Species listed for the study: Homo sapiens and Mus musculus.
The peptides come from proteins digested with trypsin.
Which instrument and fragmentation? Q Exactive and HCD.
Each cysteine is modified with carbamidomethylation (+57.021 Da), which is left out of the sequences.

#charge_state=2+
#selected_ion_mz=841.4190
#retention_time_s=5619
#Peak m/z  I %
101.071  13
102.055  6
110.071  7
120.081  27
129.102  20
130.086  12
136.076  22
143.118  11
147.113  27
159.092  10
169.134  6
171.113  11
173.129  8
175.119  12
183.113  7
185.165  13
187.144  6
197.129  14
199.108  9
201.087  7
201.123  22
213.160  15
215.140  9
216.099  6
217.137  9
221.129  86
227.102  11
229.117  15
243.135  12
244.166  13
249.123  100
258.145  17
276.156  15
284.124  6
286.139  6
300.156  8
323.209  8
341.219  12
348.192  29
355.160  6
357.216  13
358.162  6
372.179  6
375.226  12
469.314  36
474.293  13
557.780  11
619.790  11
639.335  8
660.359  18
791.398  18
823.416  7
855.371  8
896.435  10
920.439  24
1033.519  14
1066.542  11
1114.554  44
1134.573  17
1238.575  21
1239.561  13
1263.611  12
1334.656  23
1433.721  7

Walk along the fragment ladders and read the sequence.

The precursor has m/z 841.4190 and charge 2+, which gives a neutral mass of 1680.823 Da.

y-ion ladder, read starting at the C-terminus, from H2O plus a proton (19.018):
y1 147.113: +128.095 = K
y2 276.156: +129.043 = E
y3 375.226: +99.070 = V
y4 474.293: +99.067 = V
y ion 660.359: +186.066 = tentatively W, or A + D, or E + G, order unknown
y ion 791.398: +131.039 = M
y ion 920.439: +129.041 = E
y ion 1033.519: +113.080 = L/I
y ion 1134.573: +101.054 = T
y ion 1263.611: +129.038 = E
y ion 1334.656: +71.045 = A
y ion 1433.721: +99.065 = V
Whole peptide (MH+) minus the last y ion: 248.11 = tentatively F + T, order unknown

b series, read from the N-terminus, starting from a proton (1.007):
b2 249.123: +248.116 = tentatively F + T, order unknown
b3 348.192: +99.069 = V

Sequence with mass gaps: (248.116 Da)VAETLEM(186.066 Da)VVEK. Any L could be I.

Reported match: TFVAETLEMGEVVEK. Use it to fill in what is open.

TF accounts for the 248.116 gap (calc. 248.116).
GE accounts for the 186.066 gap (calc. 186.064).
The whole peptide comes to 1680.828 Da, against 1680.823 measured.

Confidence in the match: almost certain, 99%
Explained peaks: 102.055 immonium E, 120.081 immonium F, 129.102 y1-H2O, 130.086 y1-NH3, 143.118 int(VA-CO), 147.113 y1, 171.113 int(VA), 187.144 int(TL-CO), 197.129 int(TL-H2O), 201.087 int(AE), 201.123 int(EV-CO), 215.140 int(TL), 221.129 a2, 229.117 int(EV), 243.135 int(LE), 249.123 b2, 258.145 y2-H2O, 276.156 y2, 286.139 int(GEV), 300.156 int(VAE), 348.192 b3, 357.216 y3-H2O, 375.226 y3, 474.293 y4, 660.359 y6, 791.398 y7, 920.439 y8, 1033.519 y9, 1134.573 y10, 1263.611 y11, 1334.656 y12, 1433.721 y13